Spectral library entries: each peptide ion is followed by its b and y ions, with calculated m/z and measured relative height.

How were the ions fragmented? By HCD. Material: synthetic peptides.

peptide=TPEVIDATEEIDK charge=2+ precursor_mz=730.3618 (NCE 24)
BEGIN PEAKS
pk 1033.5048 100 <y9>
pk 920.4207 75 <y8>
pk 679.8380 72 <y12^2+>
pk 427.2187 61 <b4>
pk 328.1503 42 <b3>
pk 1132.5732 33 <y10>
pk 1261.6158 30 <y11>
pk 199.1077 28 <b2>
pk 540.3028 23 <b5>
pk 805.3938 20 <y7>
pk 734.3567 16 <y6>
pk 262.1397 14 <y2>
pk 655.3297 13 <b6>
pk 147.1128 9 <y1>
pk 504.2664 8 <y4>
pk 375.2238 7 <y3>
pk 633.3090 7 <y5>
pk 1085.4998 6 <b10>
pk 726.3668 5 <b7>
pk 1313.6107 4 <b12>
pk 631.3115 3 <y11^2+>
pk 1198.5837 3 <b11>
pk 956.4571 3 <b9>
pk 517.2560 3 <y9^2+>
pk 827.4146 3 <b8>
pk 1358.6686 2 <y12>
END PEAKS

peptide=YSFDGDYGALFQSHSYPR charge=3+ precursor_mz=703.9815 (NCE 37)
BEGIN PEAKS
pk 175.1190 100 <y1>
pk 1021.4850 85 <y8>
pk 746.3580 61 <y6>
pk 874.4166 54 <y7>
pk 272.1717 51 <y2>
pk 251.1026 46 <b2>
pk 522.2671 40 <y4>
pk 1262.6277 37 <y11>
pk 1134.5691 36 <y9>
pk 659.3260 28 <y5>
pk 435.2350 22 <y3>
pk 1205.6062 14 <y10>
pk 799.3734 13 <y14^2+>
pk 567.7881 12 <y9^2+>
pk 631.8174 10 <y11^2+>
pk 511.2462 10 <y8^2+>
END PEAKS

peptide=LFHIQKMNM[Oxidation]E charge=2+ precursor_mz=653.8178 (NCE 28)
BEGIN PEAKS
pk 523.7415 100 <y8^2+>
pk 398.2187 65 <b3>
pk 909.4169 30 <y7>
pk 796.3328 21 <y6>
pk 597.2758 15 <y9^2+>
pk 668.2742 13 <y5>
pk 295.0958 12 <y2>
pk 1046.4757 11 <y8>
pk 511.3027 11 <b4>
pk 639.3613 10 <b5>
pk 409.1388 7 <y3>
pk 1012.5397 5 <b8>
pk 898.4968 5 <b7>
pk 580.2912 4 <b9^2+>
pk 540.1793 4 <y4>
pk 767.4563 4 <b6>
pk 261.1598 3 <b2>
pk 148.0604 3 <y1>
pk 506.7735 2 <b8^2+>
END PEAKS

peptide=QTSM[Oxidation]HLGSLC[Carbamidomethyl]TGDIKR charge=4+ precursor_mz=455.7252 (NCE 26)
BEGIN PEAKS
pk 553.7848 100 <y10^2+>
pk 425.2160 83 <y7^2+>
pk 530.9291 81 <y14^3+>
pk 588.3464 56 <y5>
pk 208.6526 52 <y3^2+>
pk 689.3940 46 <y6>
pk 525.2740 38 <y9^2+>
pk 452.9066 36 <y12^3+>
pk 610.3268 34 <y11^2+>
pk 849.4247 30 <y7>
pk 345.2007 27 <y6^2+>
pk 175.1190 27 <y1>
pk 481.7580 24 <y8^2+>
pk 678.8563 24 <y12^2+>
pk 416.2980 21 <y3>
pk 564.6116 19 <y15^3+>
pk 303.2139 16 <y2>
pk 501.9184 13 <y13^3+>
pk 294.6768 7 <y5^2+>
pk 266.1661 4 <y4^2+>
END PEAKS

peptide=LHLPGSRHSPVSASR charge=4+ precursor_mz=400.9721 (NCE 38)
BEGIN PEAKS
pk 251.1503 100 <b2>
pk 420.2201 90 <y4>
pk 364.2343 36 <b3>
pk 175.1190 30 <y1>
pk 333.1881 15 <y3>
pk 262.1510 12 <y2>
pk 519.2885 12 <y5>
pk 619.3234 8 <y12^2+>
pk 493.2700 6 <b9^2+>
pk 449.7539 6 <b8^2+>
pk 616.3413 6 <y6>
pk 570.7971 4 <y11^2+>
pk 300.1717 4 <b8^3+>
pk 329.1824 2 <b9^3+>
pk 761.4417 2 <b7>
pk 381.2245 2 <b7^2+>
pk 840.4323 1 <y8>
pk 703.3734 1 <y7>
pk 308.6743 1 <y6^2+>
pk 210.6137 1 <y4^2+>
pk 675.8655 1 <y13^2+>
pk 476.2565 1 <b14^3+>
END PEAKS